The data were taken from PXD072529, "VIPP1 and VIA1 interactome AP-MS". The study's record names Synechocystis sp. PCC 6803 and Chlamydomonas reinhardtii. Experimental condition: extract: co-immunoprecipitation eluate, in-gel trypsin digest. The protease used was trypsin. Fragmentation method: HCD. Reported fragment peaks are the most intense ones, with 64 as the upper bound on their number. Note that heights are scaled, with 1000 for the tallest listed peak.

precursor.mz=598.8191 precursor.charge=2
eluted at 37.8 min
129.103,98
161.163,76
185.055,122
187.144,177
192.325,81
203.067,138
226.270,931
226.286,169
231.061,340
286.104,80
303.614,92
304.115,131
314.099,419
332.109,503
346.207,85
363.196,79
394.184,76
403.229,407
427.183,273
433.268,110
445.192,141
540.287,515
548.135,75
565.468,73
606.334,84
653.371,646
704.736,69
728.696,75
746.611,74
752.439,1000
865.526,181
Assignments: y1-H2O (129.103), a2 (203.067), b2 (231.061), a3 (304.115), b3-H2O (314.099), b3 (332.109), y4 (346.207), y5 (403.229), b4-H2O (427.183), y9^2 (433.268), b4 (445.192), y6 (540.287), y7 (653.371), y8 (752.439), y9 (865.526)
Suggested sequence: DDTIVLHGAGAK
Match confidence: high, 99%
Also possible: none found
Modifications: none
Monoisotopic mass: 1195.6197 Da
Error: +3.3 ppm
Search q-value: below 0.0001
Source protein: Mitochondrial chaperonin 60 (cpn60C, I2FKQ9)
Residues: 355-366
Protein's organism: Chlamydomonas reinhardtii